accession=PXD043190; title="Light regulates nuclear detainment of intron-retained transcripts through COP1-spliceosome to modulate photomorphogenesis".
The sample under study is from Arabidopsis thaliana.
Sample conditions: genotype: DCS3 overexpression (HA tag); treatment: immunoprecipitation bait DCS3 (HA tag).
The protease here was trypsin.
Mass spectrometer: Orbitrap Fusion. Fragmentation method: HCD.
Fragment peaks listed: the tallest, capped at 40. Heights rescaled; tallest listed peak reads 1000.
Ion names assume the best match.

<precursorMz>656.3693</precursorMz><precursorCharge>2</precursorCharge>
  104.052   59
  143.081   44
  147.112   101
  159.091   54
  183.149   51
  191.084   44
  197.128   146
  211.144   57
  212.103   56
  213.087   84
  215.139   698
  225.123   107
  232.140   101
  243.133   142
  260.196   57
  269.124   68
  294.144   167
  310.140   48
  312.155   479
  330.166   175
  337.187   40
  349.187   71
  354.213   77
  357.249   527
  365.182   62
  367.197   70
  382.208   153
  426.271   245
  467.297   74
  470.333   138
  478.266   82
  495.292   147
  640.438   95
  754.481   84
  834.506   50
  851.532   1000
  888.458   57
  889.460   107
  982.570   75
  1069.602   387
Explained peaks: 147.112 (y1); 260.196 (y2); 357.249 (y3); 470.333 (y4); 640.438 (y6); 754.481 (y7); 851.532 (y8); 426.271 (y8²⁺); 982.570 (y9); 1069.602 (y10); 243.133 (b2); 330.166 (b3); 834.506 (y8-NH3); 225.123 (b2-H2O); 312.155 (b3-H2O); 215.139 (a2); 183.149 (int LP-CO); 211.144 (int LP); 212.103 (int PN); 269.124 (int PNG); 382.208 (int PNGL); 495.292 (int PNGLL); 104.052 (Imm-M)
Peptide candidates:
1) EISMPNGLLPLK (confidence 99%)
Modifications: none; Monoisotopic mass: 1310.7268 Da; Mass error: -2.1 ppm; Matched intensity: 79%; Cleavages seen: 9 of 11; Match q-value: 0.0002